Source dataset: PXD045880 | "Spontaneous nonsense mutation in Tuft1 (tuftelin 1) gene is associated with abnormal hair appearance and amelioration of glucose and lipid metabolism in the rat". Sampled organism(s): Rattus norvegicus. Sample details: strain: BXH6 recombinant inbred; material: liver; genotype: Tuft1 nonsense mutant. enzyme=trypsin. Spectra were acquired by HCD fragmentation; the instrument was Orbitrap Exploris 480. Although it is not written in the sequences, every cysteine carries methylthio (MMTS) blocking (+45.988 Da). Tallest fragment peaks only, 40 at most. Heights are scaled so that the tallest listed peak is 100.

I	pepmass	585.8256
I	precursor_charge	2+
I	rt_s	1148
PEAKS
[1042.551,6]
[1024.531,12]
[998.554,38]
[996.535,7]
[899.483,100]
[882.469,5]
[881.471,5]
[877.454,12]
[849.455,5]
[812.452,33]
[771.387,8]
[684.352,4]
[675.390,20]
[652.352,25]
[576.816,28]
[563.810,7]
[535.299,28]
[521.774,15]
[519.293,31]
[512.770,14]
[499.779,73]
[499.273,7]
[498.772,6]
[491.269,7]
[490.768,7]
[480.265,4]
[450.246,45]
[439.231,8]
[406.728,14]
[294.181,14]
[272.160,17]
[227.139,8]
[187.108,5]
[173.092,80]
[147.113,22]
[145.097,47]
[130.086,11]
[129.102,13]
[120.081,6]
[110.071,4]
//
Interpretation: TAVSHRPGAFK
How sure: 0.99
Other possibilities: none found
Mods: none | Chemical formula: C52H83N17O14 | Calculated monoisotopic mass: 1169.6305 Da | Precursor error: +5.2 ppm | Matched intensity: 89% | Backbone bonds with an ion: 8 of 10 | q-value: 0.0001 | Protein: Myeloid-derived growth factor (Mydgf, A0A8I5ZTQ0) | Residues: 139-149 | Taxon: Rattus norvegicus | Precursor neutral mass: 1169.637 Da
Assignments: {"y1": 147.11, "y2": 294.18, "y5": 519.29, "y6": 675.39, "y7": 812.45, "y7++": 406.73, "y8": 899.48, "y8++": 450.25, "y9": 998.55, "y9++": 499.78, "y10++": 535.30, "b2": 173.09, "b3": 272.16, "b6": 652.35, "b9++": 439.23, "b10": 1024.53, "b10++": 512.77, "y1-H2O": 129.10, "y1-NH3": 130.09, "y8-H2O": 881.47, "y9-NH3++": 491.27, "a2": 145.10, "a10": 996.54, "p-H2O++": 576.82, "internal-VS": 187.11, "internal-VSHR": 480.27, "immonium H": 110.07, "immonium F": 120.08, "y8-H2O 13C": 882.47}